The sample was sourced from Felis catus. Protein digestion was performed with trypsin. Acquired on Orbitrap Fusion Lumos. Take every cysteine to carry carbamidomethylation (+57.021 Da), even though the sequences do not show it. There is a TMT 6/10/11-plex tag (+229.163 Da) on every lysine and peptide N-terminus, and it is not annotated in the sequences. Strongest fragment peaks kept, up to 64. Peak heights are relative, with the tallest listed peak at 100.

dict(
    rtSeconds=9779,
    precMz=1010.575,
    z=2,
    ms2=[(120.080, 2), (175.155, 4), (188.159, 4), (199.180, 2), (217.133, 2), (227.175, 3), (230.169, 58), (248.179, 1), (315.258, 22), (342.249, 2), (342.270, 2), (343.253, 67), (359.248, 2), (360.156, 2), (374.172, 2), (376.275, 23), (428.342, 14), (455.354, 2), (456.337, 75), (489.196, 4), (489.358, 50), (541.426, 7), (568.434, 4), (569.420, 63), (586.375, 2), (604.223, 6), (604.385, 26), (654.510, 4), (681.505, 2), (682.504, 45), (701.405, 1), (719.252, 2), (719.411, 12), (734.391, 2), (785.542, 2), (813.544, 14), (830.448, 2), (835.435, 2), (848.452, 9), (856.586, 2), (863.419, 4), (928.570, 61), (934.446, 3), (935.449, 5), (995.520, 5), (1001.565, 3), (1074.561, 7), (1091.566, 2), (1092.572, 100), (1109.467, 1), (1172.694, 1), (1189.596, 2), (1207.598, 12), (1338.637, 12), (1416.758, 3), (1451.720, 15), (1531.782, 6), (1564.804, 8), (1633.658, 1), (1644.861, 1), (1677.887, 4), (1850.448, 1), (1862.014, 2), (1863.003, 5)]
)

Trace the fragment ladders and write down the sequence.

The precursor ion (m/z 1010.575, charge 2+) has a neutral mass of 2019.135 Da.

y series from the C-terminal end, starting value H2O + H+ (19.018):
y1 376.275: +357.257 = K(+229.16)
y2 489.358: +113.083 = L/I
y3 604.385: +115.027 = D
y4 719.411: +115.026 = D
y5 848.452: +129.041 = E
y6 995.520: +147.068 = F
y7 1092.572: +97.052 = P
y8 1207.598: +115.026 = D
y9 1338.637: +131.039 = M
y10 1451.720: +113.083 = L/I
y11 1564.804: +113.084 = L/I
y12 1677.887: +113.083 = L/I
From the end of the y ladder to the whole peptide (MH+): 342.26 = L/I with the terminal +229.16

The b series is read from the N-terminus and starts from a proton (1.007):
b1 343.253: +342.246 = L/I with the terminal +229.16
b2 456.337: +113.084 = L/I
b3 569.420: +113.083 = L/I
b4 682.504: +113.084 = L/I
b5 813.544: +131.040 = M
b6 928.570: +115.026 = D
b8 1172.694: +244.124 = possibly F + P, or L/I + M
b10 1416.758: +244.064 = possibly D + E
b11 1531.782: +115.024 = D
b12 1644.861: +113.079 = L/I
Remainder from the last b ion to MH+ minus water: 357.27 = K(+229.16)

Peptide: LIILMDPFEDDLK | calculated mass: 2019.137 Da. Caveat: nothing in these steps tells L from I.

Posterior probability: 99%
Marked peaks:
mz,ion
376.275,y1
489.358,y2
604.385,y3
719.411,y4
848.452,y5
995.520,y6
1092.572,y7
1207.598,y8
1338.637,y9
1451.720,y10
1564.804,y11
1677.887,y12
343.253,b1
456.337,b2
569.420,b3
682.504,b4
813.544,b5
928.570,b6
1172.694,b8
1416.758,b10
1531.782,b11
1644.861,b12
359.248,y1-NH3
586.375,y3-H2O
701.405,y4-H2O
830.448,y5-H2O
1074.561,y7-H2O
1189.596,y8-H2O
315.258,a1
428.342,a2
541.426,a3
654.510,a4
785.542,a5
1001.565,precursor-H2O(2+)
199.180,II-CO internal
227.175,II internal
360.156,LMD internal
374.172,PFE internal
489.196,DPFE internal
604.223,PFEDD internal
120.080,immonium F
230.169,cleaved tag